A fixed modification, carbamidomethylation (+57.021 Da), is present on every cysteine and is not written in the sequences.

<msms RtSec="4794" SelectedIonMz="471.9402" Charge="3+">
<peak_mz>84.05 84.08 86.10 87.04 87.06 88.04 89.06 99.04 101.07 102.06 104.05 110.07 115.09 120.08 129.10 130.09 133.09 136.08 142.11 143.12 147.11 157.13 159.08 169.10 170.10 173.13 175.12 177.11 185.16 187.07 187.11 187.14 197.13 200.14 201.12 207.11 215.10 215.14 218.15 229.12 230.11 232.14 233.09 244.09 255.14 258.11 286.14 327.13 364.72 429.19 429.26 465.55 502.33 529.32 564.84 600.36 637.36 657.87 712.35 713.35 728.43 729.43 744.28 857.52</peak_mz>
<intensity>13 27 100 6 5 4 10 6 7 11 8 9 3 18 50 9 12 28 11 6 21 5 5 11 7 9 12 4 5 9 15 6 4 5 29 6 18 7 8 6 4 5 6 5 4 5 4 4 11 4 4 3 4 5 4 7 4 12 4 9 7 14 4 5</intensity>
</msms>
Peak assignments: y1 147.11, y2 218.15, y7 729.43, y8 857.52, y8++ 429.26, y10++ 529.32, y11++ 564.84, y12++ 600.36, y13++ 657.87, b2 215.10, b3 286.14, y1-H2O 129.10, y1-NH3 130.09, y2-H2O 200.14, y2-NH3 201.12, a2 187.11, int. AAS 230.11, int. DAA 258.11, K-NH3 immonium 84.08, L/I immonium 86.10, N immonium 87.06, D immonium 88.04
Putative peptide: VDAASLKGLNNLAK
Confidence in the match: 99%
Elemental formula: C61H108N18O20 | Calculated mass: 1412.7987 Da | Error: +0.0 ppm | Cleavages seen: 8 of 13 | Protein match: Decorin (DCN, P07585) | Position in protein: 236-249 | Protein's organism: Homo sapiens | Observed mass: 1412.799 Da

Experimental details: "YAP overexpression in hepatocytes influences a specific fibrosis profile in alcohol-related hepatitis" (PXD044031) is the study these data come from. Organism(s): Homo sapiens. Conditions of this sample: material: liver tissue; extract: insoluble fraction (RIPA pellet re-extraction). The digestion used trypsin. Note that the data were acquired on Q Exactive Plus with HCD fragmentation.